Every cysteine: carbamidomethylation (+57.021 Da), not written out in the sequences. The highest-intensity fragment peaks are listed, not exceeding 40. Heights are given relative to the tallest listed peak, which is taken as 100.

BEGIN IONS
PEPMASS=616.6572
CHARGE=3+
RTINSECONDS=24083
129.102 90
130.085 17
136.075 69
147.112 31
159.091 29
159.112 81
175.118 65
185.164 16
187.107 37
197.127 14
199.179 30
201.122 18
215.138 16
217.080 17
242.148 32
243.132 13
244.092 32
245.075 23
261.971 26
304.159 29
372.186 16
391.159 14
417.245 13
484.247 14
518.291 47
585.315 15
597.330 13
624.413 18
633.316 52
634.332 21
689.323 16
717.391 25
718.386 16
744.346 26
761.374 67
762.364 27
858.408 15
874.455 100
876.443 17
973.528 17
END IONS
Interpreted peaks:
mz,ion
874.46,y7
159.11,a2
761.37,y6
175.12,y1
633.32,y5
518.29,y4
187.11,b2
244.09,int(DQ)
242.15,int(LQ)
304.16,y2
744.35,y6-NH3
217.08,int(DT)
973.53,y8
215.14,int(TI)
372.19,y6-H2O 2+
391.16,int(DQF)
197.13,int(TI-H2O)
243.13,int(IE)
417.25,y3
Interpretation: SVDQFANLVLQDTIER, near certain
PTMs: none; Chemical formula: C80H130N22O28; Theoretical neutral mass: 1846.9425 Da; Precursor error: +3.9 ppm; Cleavages seen: 9 of 15; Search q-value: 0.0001; Source protein: U6 snRNA-associated Sm-like protein LSm1 (LSM1, B3S3F7); Observed mass: 1846.950 Da; Residues the ladder does not order: S1-V2, D3-L8

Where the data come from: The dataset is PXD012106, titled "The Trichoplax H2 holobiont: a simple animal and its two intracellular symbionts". The sample is from Trichoplax sp. H2. Conditions of this sample: material: whole animals. The digest was prepared with trypsin. Instrument: Q Exactive; fragmentation: HCD.